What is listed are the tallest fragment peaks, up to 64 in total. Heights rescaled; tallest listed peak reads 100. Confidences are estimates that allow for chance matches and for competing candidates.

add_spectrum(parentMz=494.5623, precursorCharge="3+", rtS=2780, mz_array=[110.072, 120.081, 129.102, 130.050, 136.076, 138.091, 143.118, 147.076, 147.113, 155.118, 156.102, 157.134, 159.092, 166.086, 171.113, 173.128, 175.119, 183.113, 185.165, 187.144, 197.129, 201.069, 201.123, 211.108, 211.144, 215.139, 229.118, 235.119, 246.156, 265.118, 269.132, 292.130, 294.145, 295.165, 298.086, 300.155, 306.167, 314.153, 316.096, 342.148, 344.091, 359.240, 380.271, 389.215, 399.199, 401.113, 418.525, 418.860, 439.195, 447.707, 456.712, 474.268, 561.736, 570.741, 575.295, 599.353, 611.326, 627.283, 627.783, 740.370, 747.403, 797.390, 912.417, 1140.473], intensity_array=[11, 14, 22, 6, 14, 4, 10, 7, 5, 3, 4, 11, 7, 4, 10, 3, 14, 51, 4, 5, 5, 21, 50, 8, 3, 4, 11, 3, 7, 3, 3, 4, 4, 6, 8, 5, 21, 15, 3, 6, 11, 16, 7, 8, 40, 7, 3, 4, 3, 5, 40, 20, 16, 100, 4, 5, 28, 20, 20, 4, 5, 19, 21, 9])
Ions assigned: y1 +R (175.119) | y2 +A (246.156) | y3 +L (359.240) | y4 +D (474.268) | y5 +H (611.326) | y5^2 (306.167) | y6 +E (740.370) | y7 +G (797.390) | y7^2 (399.199) | y8 +D (912.417) | y8^2 (456.712) | y9 +C[Nethylmaleimide] (1140.473) | y9^2 (570.741) | y10^2 +L (627.283) | y10^3 (418.525) | b2 +EV (229.118) | y8-18^2 (447.707) | y9-18^2 (561.736) | b2-18 (211.108) | a2 (201.123) | int DLA (300.155) | int LC[Nethylmaleimide]-28 (314.153) | int C[Nethylmaleimide]D-28 (316.096) | int LC[Nethylmaleimide] (342.148) | int C[Nethylmaleimide]D (344.091) | int C[Nethylmaleimide]DG (401.113) | imm. H (110.072) | y10^3+i (418.860) | y10^2+i (627.783)
Possible sequences:
- EVLC[Nethylmaleimide]DGEHDLAR 0.99
Mods: N-ethylmaleimide on C4
Molecular formula: C61H96N18O23S
Monoisotopic mass: 1480.6616 Da
Explained intensity: 66%
Backbone bonds with an ion: 10 of 11
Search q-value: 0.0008
Taxon: Caenorhabditis elegans
Specificity: one end was not made by the enzyme

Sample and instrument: This one is from Caenorhabditis elegans. The peptides come from proteins digested with trypsin. Setup: Q Exactive HF, HCD.